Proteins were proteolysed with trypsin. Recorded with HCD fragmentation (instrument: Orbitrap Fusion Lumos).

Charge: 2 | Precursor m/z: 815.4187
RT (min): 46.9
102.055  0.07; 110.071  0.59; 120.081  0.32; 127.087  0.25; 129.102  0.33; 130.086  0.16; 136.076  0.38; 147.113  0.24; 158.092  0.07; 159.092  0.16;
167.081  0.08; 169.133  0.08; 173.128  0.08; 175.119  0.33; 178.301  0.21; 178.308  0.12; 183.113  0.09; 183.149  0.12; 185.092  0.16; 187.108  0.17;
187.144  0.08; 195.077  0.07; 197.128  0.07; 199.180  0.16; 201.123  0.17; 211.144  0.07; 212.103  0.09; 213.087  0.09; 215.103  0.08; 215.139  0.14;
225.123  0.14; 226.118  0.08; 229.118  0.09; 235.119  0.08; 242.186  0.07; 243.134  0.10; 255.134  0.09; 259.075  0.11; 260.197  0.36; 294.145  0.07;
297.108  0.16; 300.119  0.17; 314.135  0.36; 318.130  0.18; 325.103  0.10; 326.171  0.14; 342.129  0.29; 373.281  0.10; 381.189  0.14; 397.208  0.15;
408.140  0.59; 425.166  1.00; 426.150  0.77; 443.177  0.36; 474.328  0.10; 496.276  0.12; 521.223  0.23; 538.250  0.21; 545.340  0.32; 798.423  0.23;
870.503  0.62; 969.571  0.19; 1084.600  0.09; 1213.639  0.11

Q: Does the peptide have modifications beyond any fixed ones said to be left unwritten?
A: No, nothing to report.

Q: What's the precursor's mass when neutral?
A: Take the m/z, subtract 1.00728, multiply what remains by 2, and you get 1628.823 Da.

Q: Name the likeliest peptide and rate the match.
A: TTDVEDVPIDAVISR
Confidence: very high
Alternative assignments: none in contention

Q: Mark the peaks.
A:
m/z 870.503: y8
m/z 175.119: y1
m/z 545.340: y5
m/z 969.571: y9
m/z 318.130: b3
m/z 300.119: b3-H2O
m/z 185.092: b2-H2O
m/z 1213.639: y11
m/z 1084.600: y10
m/z 102.055: immonium E
m/z 158.092: y1-NH3

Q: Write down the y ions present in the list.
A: y1, y5, y8, y9, y10 and y11.

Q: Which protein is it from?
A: Tyrosinase copper-binding domain-containing protein (O3P69_015331, A0AAW0T4M2), residues 493 to 507; the same sequence is also encoded elsewhere (other genes: 1).